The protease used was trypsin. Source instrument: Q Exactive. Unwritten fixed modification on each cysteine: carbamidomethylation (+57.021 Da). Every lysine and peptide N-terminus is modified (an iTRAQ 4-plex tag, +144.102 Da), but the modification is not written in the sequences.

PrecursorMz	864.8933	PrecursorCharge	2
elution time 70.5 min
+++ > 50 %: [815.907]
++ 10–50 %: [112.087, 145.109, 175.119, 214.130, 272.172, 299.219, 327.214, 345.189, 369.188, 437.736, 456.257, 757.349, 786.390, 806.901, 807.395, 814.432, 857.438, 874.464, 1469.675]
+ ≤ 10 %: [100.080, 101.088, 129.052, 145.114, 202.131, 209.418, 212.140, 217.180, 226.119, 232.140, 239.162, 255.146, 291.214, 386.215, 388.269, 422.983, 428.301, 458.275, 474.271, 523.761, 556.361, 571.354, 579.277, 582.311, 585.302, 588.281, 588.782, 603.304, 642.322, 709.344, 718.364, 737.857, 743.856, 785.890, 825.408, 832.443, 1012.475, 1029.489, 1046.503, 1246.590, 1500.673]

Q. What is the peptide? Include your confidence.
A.
#1 S(ph)IEEGDGAFGRNPR (0.99)

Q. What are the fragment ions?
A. 112.087 -> imm R-NH3, 145.109 -> intact tag, 175.119 -> y(1), 214.130 -> int(GR), 255.146 -> y(2)-NH3, 272.172 -> y(2), 327.214 -> b(2)-H3PO4, 369.188 -> y(3)-NH3, 386.215 -> y(3), 437.736 -> y(8)^2+, 456.257 -> b(3)-H3PO4, 523.761 -> y(10)^2+, 579.277 -> y(11)-H2O^2+, 582.311 -> y(5)-NH3, 585.302 -> b(4)-H3PO4, 588.281 -> y(11)^2+, 588.782 -> y(11)^2+ 13C, 642.322 -> b(5)-H3PO4, 709.344 -> y(13)^2+, 757.349 -> b(6)-H3PO4, 815.907 -> precursor-H3PO4^2+, 857.438 -> y(8)-NH3, 874.464 -> y(8), 1029.489 -> y(10)-NH3, 1046.503 -> y(10)

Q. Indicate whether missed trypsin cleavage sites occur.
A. The enzyme failed to cut after R11, giving a count of 1.